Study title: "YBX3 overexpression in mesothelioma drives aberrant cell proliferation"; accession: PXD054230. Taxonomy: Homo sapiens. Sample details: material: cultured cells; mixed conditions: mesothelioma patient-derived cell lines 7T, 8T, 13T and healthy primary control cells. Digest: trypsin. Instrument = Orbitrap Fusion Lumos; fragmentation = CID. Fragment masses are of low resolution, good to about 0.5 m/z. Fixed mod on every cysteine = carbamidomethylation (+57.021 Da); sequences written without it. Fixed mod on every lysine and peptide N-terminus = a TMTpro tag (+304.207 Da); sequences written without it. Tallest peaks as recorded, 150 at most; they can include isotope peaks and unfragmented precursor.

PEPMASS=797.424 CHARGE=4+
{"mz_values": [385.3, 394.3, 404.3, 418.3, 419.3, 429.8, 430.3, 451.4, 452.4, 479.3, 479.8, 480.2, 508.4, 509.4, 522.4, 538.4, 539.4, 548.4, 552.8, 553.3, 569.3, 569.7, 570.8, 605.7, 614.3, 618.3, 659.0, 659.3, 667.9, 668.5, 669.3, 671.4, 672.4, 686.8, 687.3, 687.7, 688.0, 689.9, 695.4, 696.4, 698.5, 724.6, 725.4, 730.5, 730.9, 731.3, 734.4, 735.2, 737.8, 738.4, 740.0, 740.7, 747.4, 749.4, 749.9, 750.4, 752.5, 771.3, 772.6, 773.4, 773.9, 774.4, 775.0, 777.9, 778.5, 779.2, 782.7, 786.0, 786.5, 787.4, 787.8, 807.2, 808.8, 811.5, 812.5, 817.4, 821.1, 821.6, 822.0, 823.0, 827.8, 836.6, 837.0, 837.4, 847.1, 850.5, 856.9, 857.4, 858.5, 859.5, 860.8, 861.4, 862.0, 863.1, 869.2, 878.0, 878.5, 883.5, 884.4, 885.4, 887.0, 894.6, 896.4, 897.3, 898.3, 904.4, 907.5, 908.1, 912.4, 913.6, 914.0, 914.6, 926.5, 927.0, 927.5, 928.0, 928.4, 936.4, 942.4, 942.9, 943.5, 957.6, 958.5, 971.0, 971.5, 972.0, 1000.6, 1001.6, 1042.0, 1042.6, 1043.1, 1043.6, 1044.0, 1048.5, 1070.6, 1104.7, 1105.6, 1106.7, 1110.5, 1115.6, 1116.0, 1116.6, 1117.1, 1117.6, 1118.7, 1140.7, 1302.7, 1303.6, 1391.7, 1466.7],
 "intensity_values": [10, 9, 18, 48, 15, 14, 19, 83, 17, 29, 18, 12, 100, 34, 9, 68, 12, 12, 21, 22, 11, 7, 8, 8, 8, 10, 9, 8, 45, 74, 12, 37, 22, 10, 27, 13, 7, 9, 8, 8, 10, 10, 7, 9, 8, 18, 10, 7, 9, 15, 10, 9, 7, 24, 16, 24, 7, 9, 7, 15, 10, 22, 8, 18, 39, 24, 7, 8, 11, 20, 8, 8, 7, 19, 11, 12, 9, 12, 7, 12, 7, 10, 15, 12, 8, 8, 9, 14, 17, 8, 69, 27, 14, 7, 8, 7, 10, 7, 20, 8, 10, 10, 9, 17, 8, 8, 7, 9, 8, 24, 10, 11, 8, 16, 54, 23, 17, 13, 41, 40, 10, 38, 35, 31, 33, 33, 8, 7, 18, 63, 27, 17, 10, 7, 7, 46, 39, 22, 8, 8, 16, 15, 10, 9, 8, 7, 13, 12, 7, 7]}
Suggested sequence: VPAGSAAVFPCIASGYPTPDISWSK (very strong, 99%)
Theoretical neutral mass: 3185.6717 Da | Explained intensity: 22% | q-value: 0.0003 | Protein match: Basement membrane-specific heparan sulfate proteoglycan core protein (HSPG2, P98160) | Residues: 3586-3610 | Protein's organism: Homo sapiens | Measured neutral mass: 3185.667 Da
Fragment assignments: 404.3 (b1), 451.4 (y1), 452.4 (y1 iso1), 538.4 (y2), 539.4 (y2 iso1), 667.9 (y9(2+)), 724.6 (y3), 787.4 (b6), 811.5 (y4), 812.5 (y4 iso1), 821.6 (y12(2+)), 856.9 (y13(2+)), 858.5 (b7), 859.5 (b7 iso1), 907.5 (y5-NH3), 913.6 (y14(2+)), 927.5 (b16(2+)), 957.6 (b8), 1042.0 (y16(2+)), 1104.7 (b9), 1105.6 (b9 iso1), 1115.6 (y17(2+))